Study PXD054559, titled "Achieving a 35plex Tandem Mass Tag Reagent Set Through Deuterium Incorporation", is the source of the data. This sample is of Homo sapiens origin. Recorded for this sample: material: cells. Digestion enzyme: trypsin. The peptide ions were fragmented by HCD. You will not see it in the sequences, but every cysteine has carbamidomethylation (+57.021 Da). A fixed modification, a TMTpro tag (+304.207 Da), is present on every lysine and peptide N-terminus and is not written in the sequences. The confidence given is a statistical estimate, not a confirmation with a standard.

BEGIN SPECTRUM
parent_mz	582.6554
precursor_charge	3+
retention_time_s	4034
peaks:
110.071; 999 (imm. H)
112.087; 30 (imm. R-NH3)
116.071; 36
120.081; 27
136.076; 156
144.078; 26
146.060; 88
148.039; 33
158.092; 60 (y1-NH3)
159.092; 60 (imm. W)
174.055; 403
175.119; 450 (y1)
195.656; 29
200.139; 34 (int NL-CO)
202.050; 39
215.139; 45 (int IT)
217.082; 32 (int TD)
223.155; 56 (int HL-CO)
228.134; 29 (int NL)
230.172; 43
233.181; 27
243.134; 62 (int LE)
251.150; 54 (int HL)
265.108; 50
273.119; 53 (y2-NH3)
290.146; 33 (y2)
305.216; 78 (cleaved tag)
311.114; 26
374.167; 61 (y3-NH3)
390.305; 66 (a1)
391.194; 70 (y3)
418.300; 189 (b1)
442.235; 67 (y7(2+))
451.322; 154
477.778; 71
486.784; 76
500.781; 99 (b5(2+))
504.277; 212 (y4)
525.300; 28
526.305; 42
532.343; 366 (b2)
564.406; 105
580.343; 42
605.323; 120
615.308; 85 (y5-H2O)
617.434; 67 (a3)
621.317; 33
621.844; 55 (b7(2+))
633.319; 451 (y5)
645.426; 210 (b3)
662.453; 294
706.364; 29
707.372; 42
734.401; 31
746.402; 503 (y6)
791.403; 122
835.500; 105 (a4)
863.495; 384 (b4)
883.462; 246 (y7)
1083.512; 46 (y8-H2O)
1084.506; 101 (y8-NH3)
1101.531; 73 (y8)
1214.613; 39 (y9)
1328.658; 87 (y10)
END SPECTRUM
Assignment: INLW(diox)HLEITDR (confidence 0.90)
PTMs: dioxidation on W4
Molecular formula: C72[13C]7H125N19[15N]2O23
Calculated monoisotopic mass: 1744.9433 Da
Intensity explained: 72%
Bonds covered: 10 of 10
Precursor neutral mass: 1744.944 Da
Order not fixed by the main ion series: none